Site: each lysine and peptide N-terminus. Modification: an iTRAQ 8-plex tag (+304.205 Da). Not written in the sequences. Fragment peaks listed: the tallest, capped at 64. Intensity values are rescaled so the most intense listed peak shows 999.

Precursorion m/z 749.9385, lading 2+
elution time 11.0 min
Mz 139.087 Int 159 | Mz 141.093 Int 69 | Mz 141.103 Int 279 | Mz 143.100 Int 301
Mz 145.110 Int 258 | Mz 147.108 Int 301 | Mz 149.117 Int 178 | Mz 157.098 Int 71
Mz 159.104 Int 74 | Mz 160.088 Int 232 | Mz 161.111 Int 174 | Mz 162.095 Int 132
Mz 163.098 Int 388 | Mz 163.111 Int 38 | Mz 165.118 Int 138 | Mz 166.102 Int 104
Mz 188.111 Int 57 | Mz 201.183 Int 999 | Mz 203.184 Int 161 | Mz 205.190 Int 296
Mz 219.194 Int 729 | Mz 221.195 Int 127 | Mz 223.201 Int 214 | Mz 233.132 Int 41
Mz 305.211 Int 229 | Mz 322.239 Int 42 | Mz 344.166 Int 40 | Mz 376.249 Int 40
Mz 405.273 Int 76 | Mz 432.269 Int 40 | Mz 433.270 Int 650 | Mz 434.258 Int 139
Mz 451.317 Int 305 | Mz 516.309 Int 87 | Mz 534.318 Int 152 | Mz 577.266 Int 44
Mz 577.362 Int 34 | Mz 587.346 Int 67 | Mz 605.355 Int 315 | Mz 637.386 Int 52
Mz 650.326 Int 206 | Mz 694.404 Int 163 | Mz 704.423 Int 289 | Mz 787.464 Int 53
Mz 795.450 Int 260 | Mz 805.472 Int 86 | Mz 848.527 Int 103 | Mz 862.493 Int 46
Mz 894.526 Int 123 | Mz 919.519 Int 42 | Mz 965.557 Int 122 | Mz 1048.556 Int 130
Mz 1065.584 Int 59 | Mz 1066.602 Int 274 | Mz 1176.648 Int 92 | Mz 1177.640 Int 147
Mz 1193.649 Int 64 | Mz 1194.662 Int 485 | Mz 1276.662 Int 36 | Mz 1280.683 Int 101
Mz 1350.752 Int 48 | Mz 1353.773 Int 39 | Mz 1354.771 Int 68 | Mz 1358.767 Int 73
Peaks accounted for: y1 +K (451.317); y3 +GE (637.386); y4 +G (694.404); y5 +T (795.450); y6 +V (894.526); y7 +A (965.557); y8 +T (1066.602); b1 +Q (433.270); b2 +T (534.318); b3 +A (605.355); b4 +V (704.423); b5 +T (805.472); b6 +G (862.493); b7 +G (919.519); b8 +E (1048.556); b2-H2O (516.309); b3-H2O (587.346); b5-H2O (787.464); a1 (405.273); a3 (577.362); intact tag (305.211)
Ranked matches:
* QTAVTGGEK [99%]
Formula: C50[13C]14H111N17[15N]2O21
Error: +0.8 ppm
Share of listed intensity explained: 32%
Bond coverage: 8 of 8
Protein: Solute carrier family 2 member 1 (SLC2A1, A0A3Q1GBV4)
Organism: Acanthochromis polyacanthus

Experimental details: The biological source of the sample is Acanthochromis polyacanthus. The sample: material: whole brain; time: juvenile, 5 weeks old; extract: protein, tryptic peptides, SCX fractionated; mixed channels: control and elevated CO2 (short-term, long-term, inter-generational) for sensitive and tolerant parental phenotypes. The proteins underwent trypsin digestion. The instrument was Q Exactive HF.